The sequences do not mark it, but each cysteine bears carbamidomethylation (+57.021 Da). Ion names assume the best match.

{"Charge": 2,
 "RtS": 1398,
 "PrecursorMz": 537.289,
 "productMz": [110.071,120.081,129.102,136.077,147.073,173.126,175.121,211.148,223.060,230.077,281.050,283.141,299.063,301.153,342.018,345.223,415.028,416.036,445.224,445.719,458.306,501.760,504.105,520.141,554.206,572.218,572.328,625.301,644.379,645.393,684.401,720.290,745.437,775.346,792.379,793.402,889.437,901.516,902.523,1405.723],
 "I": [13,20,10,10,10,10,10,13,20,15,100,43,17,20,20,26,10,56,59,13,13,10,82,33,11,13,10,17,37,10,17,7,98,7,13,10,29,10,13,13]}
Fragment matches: 175.121 y_1 +R; 345.223 y_3 +VA; 458.306 y_4 +L; 644.379 y_5 +W; 745.437 y_6 +T; 901.516 y_8 +GV; 230.077 b_3 +GDG
Peptide call: GDGVTWLVAR, probability 0.99
PTMs: none; Elemental formula: C48H76N14O14; Theoretical neutral mass: 1072.5665 Da; Bonds covered: 7 of 9; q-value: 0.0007

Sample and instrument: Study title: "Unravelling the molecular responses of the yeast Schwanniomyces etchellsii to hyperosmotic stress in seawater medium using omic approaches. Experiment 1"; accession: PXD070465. Recorded for this sample: organism: Schwanniomyces etchellsii; strain: CECT 11406; material: yeast cells. The protease here was trypsin. Data acquired on TripleTOF 6600+.